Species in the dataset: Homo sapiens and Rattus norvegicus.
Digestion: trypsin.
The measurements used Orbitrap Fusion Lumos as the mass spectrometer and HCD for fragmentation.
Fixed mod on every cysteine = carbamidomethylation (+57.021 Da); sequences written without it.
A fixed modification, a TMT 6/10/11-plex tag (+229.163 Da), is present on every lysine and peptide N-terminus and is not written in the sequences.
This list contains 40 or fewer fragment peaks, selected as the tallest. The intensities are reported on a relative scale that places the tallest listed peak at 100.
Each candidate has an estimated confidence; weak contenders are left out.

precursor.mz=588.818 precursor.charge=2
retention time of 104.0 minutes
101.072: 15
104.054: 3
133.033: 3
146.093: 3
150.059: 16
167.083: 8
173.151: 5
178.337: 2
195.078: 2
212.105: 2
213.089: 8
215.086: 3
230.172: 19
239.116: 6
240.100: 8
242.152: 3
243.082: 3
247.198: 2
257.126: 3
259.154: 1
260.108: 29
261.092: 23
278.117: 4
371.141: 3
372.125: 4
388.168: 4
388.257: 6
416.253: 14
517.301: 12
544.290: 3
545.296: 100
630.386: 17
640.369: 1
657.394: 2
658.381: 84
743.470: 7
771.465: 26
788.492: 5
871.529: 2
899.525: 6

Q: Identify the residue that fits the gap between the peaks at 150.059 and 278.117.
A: The two peaks differ by 128.058; this matches glutamine (Q), residue mass 128.059.

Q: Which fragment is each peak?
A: 150.059 y1+ +M; 278.117 y2+ +Q; 416.253 b1+ +W; 545.296 b2+ +E; 658.381 b3+ +L; 771.465 b4+ +L; 899.525 b5+ +Q; 260.108 y2-H2O+; 261.092 y2-NH3+; 388.168 y3-H2O+; 640.369 b3-H2O+; 388.257 a1+; 517.301 a2+; 630.386 a3+; 743.470 a4+; 871.529 a5+; 242.152 int(LQ); 257.126 int(QQ); 101.072 Imm-Q; 104.054 Imm-M; 230.172 tag ion

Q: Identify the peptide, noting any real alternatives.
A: WELLQQM
Posterior probability: 0.99

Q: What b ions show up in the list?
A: b1, b2, b3, b4 and b5.

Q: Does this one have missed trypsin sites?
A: No site was missed.